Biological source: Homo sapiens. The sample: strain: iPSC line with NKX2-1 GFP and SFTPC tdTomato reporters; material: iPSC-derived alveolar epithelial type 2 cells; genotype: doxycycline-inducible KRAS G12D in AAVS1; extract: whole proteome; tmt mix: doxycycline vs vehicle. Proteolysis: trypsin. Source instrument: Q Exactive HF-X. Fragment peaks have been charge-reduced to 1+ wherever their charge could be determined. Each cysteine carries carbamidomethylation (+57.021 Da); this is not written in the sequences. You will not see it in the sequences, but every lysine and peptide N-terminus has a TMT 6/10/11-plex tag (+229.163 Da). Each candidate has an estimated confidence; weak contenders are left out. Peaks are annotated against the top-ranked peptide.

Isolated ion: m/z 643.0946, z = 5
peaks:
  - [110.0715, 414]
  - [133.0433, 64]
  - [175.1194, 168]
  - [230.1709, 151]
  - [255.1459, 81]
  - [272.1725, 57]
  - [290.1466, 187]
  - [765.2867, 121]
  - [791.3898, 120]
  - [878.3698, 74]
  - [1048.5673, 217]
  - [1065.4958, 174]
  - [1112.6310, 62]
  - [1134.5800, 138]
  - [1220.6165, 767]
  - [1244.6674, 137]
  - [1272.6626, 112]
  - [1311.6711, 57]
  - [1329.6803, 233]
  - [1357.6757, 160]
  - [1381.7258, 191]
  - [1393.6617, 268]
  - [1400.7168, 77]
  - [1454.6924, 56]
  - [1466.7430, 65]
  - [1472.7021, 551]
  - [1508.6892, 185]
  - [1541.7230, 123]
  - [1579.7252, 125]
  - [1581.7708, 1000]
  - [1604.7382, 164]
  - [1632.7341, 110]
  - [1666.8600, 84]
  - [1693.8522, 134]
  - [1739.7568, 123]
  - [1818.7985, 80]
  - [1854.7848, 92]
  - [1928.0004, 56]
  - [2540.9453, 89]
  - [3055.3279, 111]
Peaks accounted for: 1220.62 [b6], 1472.70 [b8], 110.07 [immonium H], 1393.66 [y10], 1329.68 [a7], 1048.57 [b4], 1508.69 [y11], 175.12 [y1], 1604.74 [a9], 1357.68 [b7], 230.17 [tag ion], 1134.58 [y7], 1579.73 [y12], 1739.76 [y13], 1632.73 [b9], 1854.78 [y14], 255.15 [y2-17], 1818.80 [b11], 133.04 [immonium C(cam)], 272.17 [y2], 1454.69 [b8-18]
Potential peptides:
  WKCDGDHDCADGSDEKDCTPR - 0.99
Formula: C122[13C]12H206N35[15N]3O47S3 | Theoretical neutral mass: 3210.4373 Da | Share of listed intensity explained: 59% | Backbone bonds with an ion: 10 of 20 | From protein: Prolow-density lipoprotein receptor-related protein 1 (LRP1, Q07954) | Neutral mass: 3210.437 Da